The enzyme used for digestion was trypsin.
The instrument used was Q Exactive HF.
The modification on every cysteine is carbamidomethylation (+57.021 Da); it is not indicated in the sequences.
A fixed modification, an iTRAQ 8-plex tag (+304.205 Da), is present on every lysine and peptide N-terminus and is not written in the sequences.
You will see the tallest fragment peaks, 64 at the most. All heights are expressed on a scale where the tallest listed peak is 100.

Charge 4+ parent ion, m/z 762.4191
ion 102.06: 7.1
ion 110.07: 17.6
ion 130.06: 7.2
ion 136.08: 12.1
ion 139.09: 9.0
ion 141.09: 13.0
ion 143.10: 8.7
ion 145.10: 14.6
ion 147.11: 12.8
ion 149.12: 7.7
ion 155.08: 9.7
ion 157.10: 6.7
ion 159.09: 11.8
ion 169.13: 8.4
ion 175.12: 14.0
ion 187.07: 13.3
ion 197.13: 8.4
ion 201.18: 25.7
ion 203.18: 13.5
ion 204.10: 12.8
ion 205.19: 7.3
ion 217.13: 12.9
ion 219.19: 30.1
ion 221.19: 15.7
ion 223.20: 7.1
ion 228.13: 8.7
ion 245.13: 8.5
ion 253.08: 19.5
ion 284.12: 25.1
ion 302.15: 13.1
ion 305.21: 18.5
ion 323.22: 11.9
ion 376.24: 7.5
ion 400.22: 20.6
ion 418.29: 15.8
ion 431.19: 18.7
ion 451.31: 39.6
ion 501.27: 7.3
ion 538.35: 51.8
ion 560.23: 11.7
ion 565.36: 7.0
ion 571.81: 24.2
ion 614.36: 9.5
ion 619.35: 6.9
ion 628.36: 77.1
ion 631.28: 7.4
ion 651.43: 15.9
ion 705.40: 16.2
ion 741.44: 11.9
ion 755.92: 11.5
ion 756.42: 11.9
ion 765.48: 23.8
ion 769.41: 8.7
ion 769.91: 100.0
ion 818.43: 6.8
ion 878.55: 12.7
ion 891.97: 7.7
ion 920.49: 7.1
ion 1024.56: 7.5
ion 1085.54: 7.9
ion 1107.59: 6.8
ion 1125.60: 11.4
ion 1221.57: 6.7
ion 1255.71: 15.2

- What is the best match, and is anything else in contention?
  GSRPAPGGGTLPGEPFGEEALNLSK 0.99

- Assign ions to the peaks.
  102.06 is imm E; 155.08 is int. PG; 187.07 is int. GE; 217.13 is int. PF-CO; 228.13 is int. LN; 245.13 is int. PF; 284.12 is int. PGE; 302.15 is int. PFG; 431.19 is int. GEPF; 451.31 is y1; 538.35 is y2; 560.23 is int. PFGEE; 571.81 is b10(2+); 619.35 is b11-H2O(2+); 628.36 is b11(2+); 651.43 is y3; 705.40 is b13(2+); 756.42 is b5-NH3; 765.48 is y4; 769.91 is b14(2+); 818.43 is b15(2+); 878.55 is y5; 891.97 is b16(2+); 920.49 is b17(2+); 1125.60 is b10-NH3; 1255.71 is b11

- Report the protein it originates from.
  Staphylococcal nuclease domain-containing protein 1 (C7M84_008091, A0A423TAD8), residues 552 to 576.

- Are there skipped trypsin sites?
  Count: 0.

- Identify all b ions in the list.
  b10, b11, b13, b14, b15, b16 and b17.

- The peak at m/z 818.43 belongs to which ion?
  m/z 818.43, ion b15(2+), the first 15 residues (GSRPAPGGGTLPGEP), charge 2+.